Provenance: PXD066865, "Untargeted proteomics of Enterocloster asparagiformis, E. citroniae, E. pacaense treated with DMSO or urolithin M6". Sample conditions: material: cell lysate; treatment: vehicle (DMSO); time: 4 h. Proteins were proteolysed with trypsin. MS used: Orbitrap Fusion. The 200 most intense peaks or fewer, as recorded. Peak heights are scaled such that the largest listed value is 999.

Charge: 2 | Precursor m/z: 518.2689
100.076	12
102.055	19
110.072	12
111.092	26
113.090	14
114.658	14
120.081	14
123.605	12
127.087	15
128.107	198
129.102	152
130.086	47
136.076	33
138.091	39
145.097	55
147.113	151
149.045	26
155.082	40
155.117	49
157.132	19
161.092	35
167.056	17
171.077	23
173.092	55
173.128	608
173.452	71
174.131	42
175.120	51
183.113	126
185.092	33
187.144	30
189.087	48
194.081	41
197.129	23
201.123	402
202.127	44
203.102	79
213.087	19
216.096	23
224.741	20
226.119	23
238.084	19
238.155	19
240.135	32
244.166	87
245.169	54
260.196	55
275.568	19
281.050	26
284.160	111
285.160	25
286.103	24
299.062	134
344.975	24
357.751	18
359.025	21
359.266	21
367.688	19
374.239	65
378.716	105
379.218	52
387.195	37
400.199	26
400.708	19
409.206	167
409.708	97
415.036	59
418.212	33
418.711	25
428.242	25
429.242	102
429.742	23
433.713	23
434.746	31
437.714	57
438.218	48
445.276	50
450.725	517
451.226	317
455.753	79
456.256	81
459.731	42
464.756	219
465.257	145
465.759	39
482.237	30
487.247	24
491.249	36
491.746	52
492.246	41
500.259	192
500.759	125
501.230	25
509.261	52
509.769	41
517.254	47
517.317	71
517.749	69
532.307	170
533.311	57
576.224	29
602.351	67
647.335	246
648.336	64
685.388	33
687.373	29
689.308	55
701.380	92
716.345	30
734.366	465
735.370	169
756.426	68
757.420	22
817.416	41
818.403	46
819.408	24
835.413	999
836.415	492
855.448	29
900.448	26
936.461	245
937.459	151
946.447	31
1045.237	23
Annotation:
147.11  y1 +K
260.20  y2 +I
374.24  y3 +N
445.28  y4 +A
532.31  y5 +S
647.34  y6 +D
734.37  y7 +S
367.69  y7²⁺
835.41  y8 +T
418.21  y8²⁺
936.46  y9 +T
201.12  b2 +VT
129.10  y1-H2O
130.09  y1-NH3
409.21  y8-H2O²⁺
459.73  y9-H2O²⁺
183.11  b2-H2O
284.16  b3-H2O
173.13  a2
509.26  prec-H2O²⁺
161.09  int TS-CO
171.08  int TS-H2O
185.09  int TT-H2O
189.09  int TS
203.10  int TT
174.13  a2 13C
202.13  b2 13C
409.71  y8-H2O²⁺ 13C
418.71  y8²⁺ 13C
533.31  y5 13C
648.34  y6 13C
735.37  y7 13C
836.42  y8 13C
937.46  y9 13C
Proposed peptides:
1. VTTSDSANIK - 99%
Calculated mass: 1034.5244 Da
Bond coverage: 9 of 9
Protein match: CdaR family protein (WMQ36_30555, A0ABV1DI17)
Position in protein: 72-81
Organism: Enterocloster hominis
Observed mass: 1034.523 Da
Order taken from the database: none